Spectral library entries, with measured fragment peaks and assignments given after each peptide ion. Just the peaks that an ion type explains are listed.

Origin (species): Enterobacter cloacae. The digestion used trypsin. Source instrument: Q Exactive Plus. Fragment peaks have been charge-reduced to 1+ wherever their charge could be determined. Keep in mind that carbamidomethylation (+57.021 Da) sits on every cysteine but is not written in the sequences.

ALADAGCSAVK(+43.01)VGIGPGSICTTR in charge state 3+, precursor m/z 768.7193
(175.119,9) [y1]
(185.129,10) [b2]
(371.192,4) [b4]
(537.246,11) [y4]
(650.330,8) [y5]
(737.362,7) [y6]
(794.383,16) [y7]
(817.348,7) [b9]
(891.437,95) [y8]
(916.422,13) [b10]
(948.460,100) [y9]
(1061.538,7) [y10]
(1070.495,4) [b11-17]
(1087.524,10) [b11]
(1118.564,34) [y11]
(1217.634,14) [y12]
How sure: fairly high, 90%

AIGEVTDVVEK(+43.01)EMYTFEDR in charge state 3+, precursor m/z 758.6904
(157.134,48) [a2]
(175.119,22) [y1]
(185.129,18) [b2]
(187.072,9) [internal GE]
(242.150,7) [b3]
(286.141,12) [internal GEV]
(290.146,17) [y2]
(316.151,12) [internal VTD]
(371.192,10) [b4]
(415.221,7) [internal VTDV]
(419.190,13) [y3]
(566.258,38) [y4]
(667.306,79) [y5]
(686.336,14) [b7]
(767.395,7) [b8-18]
(785.407,22) [b8]
(812.359,6) [y6-18]
(830.370,100) [y6]
(884.474,12) [b9]
(961.410,71) [y7]
(1013.519,12) [b10]
(1072.440,9) [y8-18]
(1090.453,61) [y8]
(1244.524,12) [y9-17]
(1261.558,6) [y9]
(1373.572,18) [y10-17]
(1390.592,7) [y10]
(1472.643,11) [y11-17]
How sure: fairly high, 90%

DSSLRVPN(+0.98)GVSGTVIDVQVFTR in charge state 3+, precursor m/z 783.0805
(175.120,12) [y1]
(276.167,6) [y2]
(423.237,12) [y3]
(522.306,14) [y4]
(559.286,11) [b5]
(630.360,7) [a6]
(650.365,23) [y5]
(658.354,25) [b6]
(749.432,38) [y6]
(864.460,72) [y7]
(870.434,14) [b8]
(927.455,27) [b9]
(977.545,100) [y8]
(998.527,18) [a10]
(1026.524,33) [b10]
(1076.618,22) [y9]
(1095.550,6) [b11-18]
(1113.553,19) [b11]
(1170.578,10) [b12]
(1177.660,6) [y10]
(1234.682,6) [y11]
(1253.615,45) [b13-18]
(1271.627,25) [b13]
(1321.714,8) [y12]
(1353.673,6) [b14-17]
(1370.694,19) [b14]
How sure: high, 98%

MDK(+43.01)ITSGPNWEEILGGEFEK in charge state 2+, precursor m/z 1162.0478
(247.075,5) [b2]
(287.135,5) [internal DK(+43.01)]
(401.149,23) [b3-17]
(418.176,79) [b3]
(423.225,13) [y3]
(503.266,5) [a4]
(514.235,4) [b4-17]
(531.260,11) [b4]
(552.270,5) [y4]
(609.290,15) [y5]
(615.283,8) [b5-17]
(666.310,59) [y6]
(779.394,51) [y7]
(892.481,20) [y8]
(1021.520,25) [y9]
(1150.564,24) [y10]
(1336.644,16) [y11]
(1547.739,63) [y13]
(1587.740,4) [y14-17]
(1604.761,72) [y14]
(1673.773,6) [y15-18]
(1691.792,66) [y15]
(1774.821,10) [y16-18]
(1792.839,100) [y16]
(1905.923,21) [y17]
How sure: fairly high, 90%